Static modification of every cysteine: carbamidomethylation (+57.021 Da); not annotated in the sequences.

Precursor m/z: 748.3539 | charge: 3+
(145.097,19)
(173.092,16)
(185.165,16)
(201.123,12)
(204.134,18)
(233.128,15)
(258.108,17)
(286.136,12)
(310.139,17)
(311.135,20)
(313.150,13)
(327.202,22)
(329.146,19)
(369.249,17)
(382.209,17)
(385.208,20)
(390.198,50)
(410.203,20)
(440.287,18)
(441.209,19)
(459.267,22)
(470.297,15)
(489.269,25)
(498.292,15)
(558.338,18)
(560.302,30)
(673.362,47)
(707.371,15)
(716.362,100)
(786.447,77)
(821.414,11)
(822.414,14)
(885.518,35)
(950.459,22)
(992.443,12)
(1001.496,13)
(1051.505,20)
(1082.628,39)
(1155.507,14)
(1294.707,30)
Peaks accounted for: 390.198 y4, 560.302 y6, 489.269 y5, 950.459 y9, 1051.505 y10, 145.097 a2, 441.209 b5-H2O, 204.134 y2, 173.092 b2, 707.371 y7, 313.150 b4-H2O, 821.414 y8
Best candidate: TAGTQPYVGTDTTENFAVAN(+0.98)GK, probability 90%
Chemical formula: C96H147N25O37 | Share of listed intensity explained: 27% | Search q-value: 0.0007 | Protein: Ubiquitin carboxyl-terminal hydrolase 10 (Usp10, P52479) | Organism: Mus musculus

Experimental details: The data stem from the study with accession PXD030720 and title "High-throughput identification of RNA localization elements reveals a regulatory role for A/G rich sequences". Derived from Mus musculus. Conditions of this sample: material: RNA pull-down eluate from differentiated neuronal cell lysate; extract: desthiobiotinylated RNA affinity purification. The proteins had been digested by trypsin. The instrument used was Q Exactive HF. The peak lists were processed by MaxQuant, which moves fragments of known charge to their 1+ m/z.